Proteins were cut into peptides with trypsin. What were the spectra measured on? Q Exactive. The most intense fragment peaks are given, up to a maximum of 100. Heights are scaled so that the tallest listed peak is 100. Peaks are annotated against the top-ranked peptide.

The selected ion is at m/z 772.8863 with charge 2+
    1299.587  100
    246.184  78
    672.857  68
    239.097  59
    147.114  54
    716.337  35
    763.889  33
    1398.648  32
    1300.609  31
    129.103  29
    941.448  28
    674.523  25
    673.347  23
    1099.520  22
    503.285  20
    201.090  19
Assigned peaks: 147.114 (y1), 246.184 (y2), 503.285 (y5), 672.857 (y13++), 201.090 (b2), 716.337 (b7), 941.448 (b9), 1099.520 (b11), 1299.587 (b13), 1398.648 (b14), 129.103 (y1-H2O), 763.889 (precursor-H2O++)
Proposed sequence: AESTGRNPQTGAEVK
Estimated confidence: 99%
Alternative assignments: none
Mods: none; Monoisotopic mass: 1543.7590 Da; Intensity explained: 79%